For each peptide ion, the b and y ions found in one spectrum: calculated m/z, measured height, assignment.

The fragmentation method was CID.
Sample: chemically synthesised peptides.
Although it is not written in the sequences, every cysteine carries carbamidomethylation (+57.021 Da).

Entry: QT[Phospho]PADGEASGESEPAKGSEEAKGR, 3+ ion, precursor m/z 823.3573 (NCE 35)
310.080 35 b2
417.209 70 y8++
431.272 35 y4
478.170 333 b4
481.257 35 y9++
516.775 18 y10++
560.315 35 y5
565.302 438 y11++
593.197 35 b5
629.823 88 y12++
650.218 18 b6
673.339 210 y13++
689.358 53 y6
737.860 35 y14++
766.371 298 y15++
776.390 18 y7
779.261 456 b7
809.887 123 y16++
833.411 88 y8
845.406 561 y17++
846.841 53 b17++
850.298 18 b8
890.357 18 b18++
909.927 88 y18++
938.438 999 y19++
961.506 35 y9
995.951 210 y20++
1019.400 88 b20++
1031.470 35 y21++
1032.543 18 y10
1054.918 18 b21++
1079.996 508 y22++
1129.596 35 y11

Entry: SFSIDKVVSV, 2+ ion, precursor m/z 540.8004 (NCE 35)
205.118 480 y2
235.108 150 b2
304.187 100 y3
322.140 70 b3
389.211 10 b7++
403.255 30 y4
423.750 60 y8++
435.224 50 b4
438.745 40 b8++
482.261 220 b9++
497.284 10 y9++
531.350 769 y5
550.251 30 b5
646.377 210 y6
678.346 30 b6
759.461 110 y7
777.414 200 b7
846.493 500 y8
876.483 999 b8
963.515 180 b9

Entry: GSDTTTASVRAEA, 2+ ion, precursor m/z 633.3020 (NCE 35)
219.098 10 y2
260.088 10 b3
290.135 62 y3
361.135 72 b4
446.236 433 y4
453.238 21 y9++
462.183 113 b5
488.738 41 b10++
503.762 41 y10++
524.257 62 b11++
545.304 309 y5
561.275 134 y11++
563.231 93 b6
588.778 999 b12++
703.373 330 y7
721.300 62 b8
804.421 319 y8
820.368 103 b9
905.469 165 y9
976.469 196 b10
1006.516 31 y10
1047.506 155 b11

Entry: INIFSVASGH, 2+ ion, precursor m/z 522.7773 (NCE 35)
156.077 40 y1
213.098 40 y2
228.134 589 b2
300.130 160 y3
341.218 320 b3
352.672 20 y7++
371.167 290 y4
409.214 80 y8++
466.235 40 y9++
470.236 190 y5
488.287 130 b4
557.268 609 y6
575.319 40 b5
674.387 70 b6
704.336 999 y7
745.424 50 b7
817.420 879 y8
832.456 20 b8
889.478 20 b9
931.463 60 y9

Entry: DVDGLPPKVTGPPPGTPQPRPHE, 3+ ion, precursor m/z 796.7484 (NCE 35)
387.151 30 b4
430.722 40 y7++
500.235 60 b5
558.283 20 y10++
588.817 10 b12++
597.288 20 b6
606.810 40 y11++
635.326 50 y5
637.343 30 b13++
655.336 90 y12++
683.847 40 y13++
685.869 10 b14++
694.341 10 b7
714.380 130 b15++
734.371 30 y14++
763.385 20 y6
764.904 60 b16++
822.436 20 b8
847.952 20 y16++
860.437 100 y7
877.460 20 b18++
896.479 20 y17++
921.504 20 b9
945.005 999 y18++
961.485 10 y8
1001.547 20 y19++
1004.037 30 b20++
1018.506 30 y9
1022.552 30 b10
1030.058 60 y20++
1079.573 50 b11
1087.571 110 y21++
1115.559 50 y10
1212.612 20 y11

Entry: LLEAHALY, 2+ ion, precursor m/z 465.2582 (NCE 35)
182.081 400 y1
227.175 350 b2
295.165 30 y2
318.179 10 b6++
352.174 20 y6++
356.218 50 b3
366.202 20 y3
374.721 100 b7++
408.716 40 y7++
503.261 30 y4
564.314 30 b5
574.298 120 y5
635.351 80 b6
703.341 999 y6
748.435 909 b7
816.425 70 y7

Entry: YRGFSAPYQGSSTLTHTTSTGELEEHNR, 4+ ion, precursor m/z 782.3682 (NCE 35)
278.135 10 y4++
289.162 30 y2
320.172 20 b2
341.669 20 b6++
342.657 20 y5++
390.195 80 b7++
391.183 40 y10+++
399.199 60 y6++
426.221 80 y3
463.720 20 y7++
471.727 40 b8++
492.231 40 y8++
504.234 50 y13+++
524.262 30 b4
535.756 70 b9++
537.917 20 y14+++
542.755 30 y9++
555.263 130 y4
564.267 150 b10++
575.611 30 y15+++
585.281 60 b16+++
586.271 40 y10++
607.783 50 b11++
609.294 40 y16+++
611.294 60 b5
618.964 30 b17+++
636.794 60 y11++
638.305 100 y17+++
651.299 70 b12++
652.646 110 b18+++
667.315 110 y18+++
682.331 599 b6
684.306 310 y5
686.323 170 y19+++
687.318 160 y12++
701.823 50 b13++
715.340 50 b20+++
729.009 260 y20+++
734.347 30 b21+++
755.848 270 y13++
758.365 50 b14++
797.390 150 y6
806.372 260 y14++
808.889 40 b15++
815.714 280 y22+++
839.393 30 y23+++
858.070 30 b24+++
862.914 210 y15++
868.404 80 y24+++
877.418 80 b16++
901.084 30 b25+++
913.437 240 y16++
917.427 40 y25+++
926.433 50 y7
927.942 60 b17++
936.434 30 y26+++
942.447 230 b8
946.770 100 b26+++
956.953 170 y17++
978.466 70 b18++
983.454 120 y8
984.785 80 b27+++
988.467 30 y27+++
1000.469 230 y18++
1021.982 70 b19++
1028.980 999 y19++
1070.505 50 b9
1072.506 50 b20++
1084.502 130 y9
1093.009 170 y20++
1101.016 70 b21++
1127.527 40 b10
1165.538 190 b22++
1171.534 30 y10
1174.541 80 y21++
1214.559 40 b11
1222.080 20 b23++
1223.068 50 y22++
1272.582 20 y11
1351.122 20 b25++
1373.629 20 y12
1375.636 10 y25++
1510.688 10 y13